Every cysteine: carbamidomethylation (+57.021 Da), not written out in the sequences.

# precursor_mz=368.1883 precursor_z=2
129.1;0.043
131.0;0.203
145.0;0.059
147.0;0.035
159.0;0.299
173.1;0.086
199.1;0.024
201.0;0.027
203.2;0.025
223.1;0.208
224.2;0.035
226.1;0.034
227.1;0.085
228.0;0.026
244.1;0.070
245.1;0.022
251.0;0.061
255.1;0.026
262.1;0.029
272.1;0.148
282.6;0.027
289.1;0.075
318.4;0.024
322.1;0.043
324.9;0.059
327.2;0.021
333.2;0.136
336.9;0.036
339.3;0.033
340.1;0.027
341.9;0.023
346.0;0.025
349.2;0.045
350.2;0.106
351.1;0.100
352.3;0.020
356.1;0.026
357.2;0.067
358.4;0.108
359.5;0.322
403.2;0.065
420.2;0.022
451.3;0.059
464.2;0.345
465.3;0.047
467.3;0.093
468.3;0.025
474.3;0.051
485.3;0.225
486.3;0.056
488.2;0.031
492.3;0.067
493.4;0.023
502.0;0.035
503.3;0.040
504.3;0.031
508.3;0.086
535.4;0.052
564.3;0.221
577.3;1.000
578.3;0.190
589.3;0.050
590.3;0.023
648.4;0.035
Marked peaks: 129.1 is y1-H2O | 131.0 is a2 | 147.0 is y1 | 159.0 is b2 | 262.1 is y2 | 272.1 is b3 | 333.2 is y3 | 359.5 is prec-H2O++ | 403.2 is b4 | 464.2 is y4 | 465.3 is y4 isotope | 474.3 is b5 | 577.3 is y5 | 578.3 is y5 isotope | 589.3 is b6 | 590.3 is b6 isotope | 648.4 is y6
Peptide: SALMADK - 0.99
Modified residues: none; Calculated monoisotopic mass: 734.3633 Da; Mass error: -1.7 ppm; Bond coverage: 6 of 6; Protein match: Aminopeptidase (HNR31_001884, A0A7W0C037); Position in protein: 133-139; Taxon: Thermaerobacillus caldiproteolyticus; Neutral mass: 734.362 Da; Residues whose order the peaks leave open: none

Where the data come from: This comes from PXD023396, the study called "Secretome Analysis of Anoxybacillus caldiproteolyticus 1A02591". The sample derives from Thermaerobacillus caldiproteolyticus. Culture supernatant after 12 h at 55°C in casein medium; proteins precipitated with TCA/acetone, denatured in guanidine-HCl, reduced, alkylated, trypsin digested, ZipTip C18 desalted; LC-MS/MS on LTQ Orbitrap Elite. Sample conditions: strain: 1A02591; material: culture supernatant (secretome); medium: casein medium (0.3% casein, 0.2% yeast extract, artificial seawater, pH 7.5); time: 12 h growth at 55°C; extract: TCA/acetone precipitated proteins, trypsin digest; genome: JAEILW000000000. Proteolysis: trypsin. Instrument: LTQ Orbitrap Elite; fragmentation: CID. MS2 resolution: low (0.5 m/z tolerance).